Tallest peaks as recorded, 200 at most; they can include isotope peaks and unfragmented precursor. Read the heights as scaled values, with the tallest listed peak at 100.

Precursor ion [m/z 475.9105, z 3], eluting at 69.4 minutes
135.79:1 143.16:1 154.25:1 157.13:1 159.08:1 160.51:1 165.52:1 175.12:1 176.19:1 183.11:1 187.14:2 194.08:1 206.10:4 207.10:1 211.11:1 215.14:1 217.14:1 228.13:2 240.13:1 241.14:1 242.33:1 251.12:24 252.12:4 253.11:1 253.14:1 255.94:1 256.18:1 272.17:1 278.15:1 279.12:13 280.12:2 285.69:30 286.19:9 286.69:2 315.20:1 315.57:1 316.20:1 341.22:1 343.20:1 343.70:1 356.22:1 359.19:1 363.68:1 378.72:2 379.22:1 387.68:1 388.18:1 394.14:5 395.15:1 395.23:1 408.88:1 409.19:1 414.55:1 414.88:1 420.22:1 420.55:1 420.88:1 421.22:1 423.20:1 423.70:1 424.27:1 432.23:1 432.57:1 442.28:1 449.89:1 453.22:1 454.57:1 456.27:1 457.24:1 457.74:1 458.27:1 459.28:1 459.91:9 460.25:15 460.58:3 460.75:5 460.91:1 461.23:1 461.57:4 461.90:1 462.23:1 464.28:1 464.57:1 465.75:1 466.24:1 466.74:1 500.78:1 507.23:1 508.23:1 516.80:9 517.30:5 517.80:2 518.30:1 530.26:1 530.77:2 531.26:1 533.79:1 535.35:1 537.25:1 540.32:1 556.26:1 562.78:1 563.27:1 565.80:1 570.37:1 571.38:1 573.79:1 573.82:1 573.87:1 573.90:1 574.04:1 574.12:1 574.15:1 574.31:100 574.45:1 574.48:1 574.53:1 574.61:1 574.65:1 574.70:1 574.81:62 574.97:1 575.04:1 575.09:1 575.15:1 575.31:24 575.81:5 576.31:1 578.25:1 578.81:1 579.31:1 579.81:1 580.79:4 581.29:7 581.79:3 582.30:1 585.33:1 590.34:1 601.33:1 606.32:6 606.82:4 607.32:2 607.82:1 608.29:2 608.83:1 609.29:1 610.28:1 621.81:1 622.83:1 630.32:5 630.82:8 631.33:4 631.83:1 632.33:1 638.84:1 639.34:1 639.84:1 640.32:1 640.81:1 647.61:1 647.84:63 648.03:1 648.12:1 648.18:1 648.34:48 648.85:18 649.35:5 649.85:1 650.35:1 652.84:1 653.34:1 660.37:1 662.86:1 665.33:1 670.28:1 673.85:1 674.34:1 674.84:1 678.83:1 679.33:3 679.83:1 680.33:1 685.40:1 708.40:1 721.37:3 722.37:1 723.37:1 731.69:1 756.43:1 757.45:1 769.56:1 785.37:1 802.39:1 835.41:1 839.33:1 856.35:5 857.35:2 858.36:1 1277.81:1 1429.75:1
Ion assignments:
315.20 → y3+
570.37 → y5+
285.69 → y5++
685.40 → y6+
343.20 → y6++
378.72 → y7++
460.25 → y8++
516.80 → y9++
574.31 → y10++
647.84 → y11++
432.23 → y11+++
279.12 → b2+
394.14 → b3+
507.23 → b4+
856.35 → b7+
556.26 → b9++
638.84 → y11-H2O++
839.33 → b7-NH3+
251.12 → a2+
256.18 → int. VR
424.27 → int. VRPA
252.12 → a2+ M+1
280.12 → b2+ M+1
286.19 → y5++ M+1
286.69 → y5++ M+2
316.20 → y3+ M+1
343.70 → y6++ M+1
379.22 → y7++ M+1
395.15 → b3+ M+1
432.57 → y11+++ M+1
460.75 → y8++ M+1
508.23 → b4+ M+1
517.30 → y9++ M+1
517.80 → y9++ M+2
518.30 → y9++ M+3
639.34 → y11-H2O++ M+1
639.84 → y11-H2O++ M+2
857.35 → b7+ M+1
858.36 → b7+ M+2
Top candidate: MFDLYAN[Deamidated]VRPAK 98%
Calculated mass: 1424.7122 Da | Error: -1.8 ppm | Matched intensity: 50% | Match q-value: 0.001

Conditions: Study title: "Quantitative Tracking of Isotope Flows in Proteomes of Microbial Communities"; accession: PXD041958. Sample details: organism: acid mine drainage microbial community; material: biofilm; time: time point 0; setting: laboratory bioreactor, 40 °C, aerobic. Protein digestion was performed with trypsin. The fragmentation method was CID, and the measurements were made on LTQ Orbitrap Velos.